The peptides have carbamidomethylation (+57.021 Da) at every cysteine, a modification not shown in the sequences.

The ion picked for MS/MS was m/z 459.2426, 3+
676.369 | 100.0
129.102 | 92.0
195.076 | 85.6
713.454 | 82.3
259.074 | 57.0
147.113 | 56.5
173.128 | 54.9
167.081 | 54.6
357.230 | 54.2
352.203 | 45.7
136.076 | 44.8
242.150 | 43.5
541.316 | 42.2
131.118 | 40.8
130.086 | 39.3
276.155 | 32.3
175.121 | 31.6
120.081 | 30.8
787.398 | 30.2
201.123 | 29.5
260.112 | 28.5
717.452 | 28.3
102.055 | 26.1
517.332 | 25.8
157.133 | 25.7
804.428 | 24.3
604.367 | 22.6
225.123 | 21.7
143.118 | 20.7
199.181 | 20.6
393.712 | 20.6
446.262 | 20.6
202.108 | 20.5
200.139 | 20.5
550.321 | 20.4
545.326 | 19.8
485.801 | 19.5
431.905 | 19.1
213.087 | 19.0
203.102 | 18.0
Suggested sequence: EM[Oxidation]EGSLPVKIEK
Confidence: confident, 99%
Other contenders: none in contention
Chemical formula: C59H102N14O21S
Precursor error: -0.4 ppm
Cleavages seen: 6 of 11
Observed mass: 1374.706 Da
Residues the ladder does not order: E1-M2, G4-L6, P7-V8, K9-I10
Annotated peaks: a1 (102.055), y1-H2O (129.102), y1-NH3 (130.086), y1 (147.113), b2-CH4SO (213.087), b2-H2O (259.074), y2 (276.155), y6^2 (357.230), y9^2 (485.801), y4 (517.332), y10-H2O^2 (541.316), y10^2 (550.321), y6 (713.454)

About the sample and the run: Protein cleavage by trypsin.